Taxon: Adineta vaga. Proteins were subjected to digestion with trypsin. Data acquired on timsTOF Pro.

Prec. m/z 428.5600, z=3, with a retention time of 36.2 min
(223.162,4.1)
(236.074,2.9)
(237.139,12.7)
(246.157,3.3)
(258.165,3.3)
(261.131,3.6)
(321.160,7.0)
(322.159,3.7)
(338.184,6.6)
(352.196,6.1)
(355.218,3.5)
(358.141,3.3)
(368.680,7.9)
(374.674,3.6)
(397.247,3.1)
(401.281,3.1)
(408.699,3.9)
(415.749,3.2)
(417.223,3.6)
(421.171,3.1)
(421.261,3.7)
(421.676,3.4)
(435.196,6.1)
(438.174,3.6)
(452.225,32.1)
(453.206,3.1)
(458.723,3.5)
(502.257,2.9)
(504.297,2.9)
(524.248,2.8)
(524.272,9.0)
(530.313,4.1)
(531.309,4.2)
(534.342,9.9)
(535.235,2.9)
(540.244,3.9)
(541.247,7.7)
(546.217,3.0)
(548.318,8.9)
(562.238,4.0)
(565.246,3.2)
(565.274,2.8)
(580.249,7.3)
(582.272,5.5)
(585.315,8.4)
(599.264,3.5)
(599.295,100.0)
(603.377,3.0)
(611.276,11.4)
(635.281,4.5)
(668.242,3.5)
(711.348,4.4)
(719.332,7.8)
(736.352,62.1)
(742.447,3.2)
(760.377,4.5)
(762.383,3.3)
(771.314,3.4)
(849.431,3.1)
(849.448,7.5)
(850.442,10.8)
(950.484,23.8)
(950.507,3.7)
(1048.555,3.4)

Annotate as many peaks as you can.
338.184,y2
452.225,y3
599.295,y4
736.352,y5
368.680,y5 2+
849.431,y6
950.484,y7
524.272,y8 2+
548.318,b5
435.196,y3-NH3
582.272,y4-NH3
719.332,y5-NH3
417.223,b4-H2O
530.313,b5-H2O
352.196,int(TIH)
562.238,int(HFNY)

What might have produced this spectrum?
#1 HVPTIHFNYR [0.99]

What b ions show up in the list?
b5.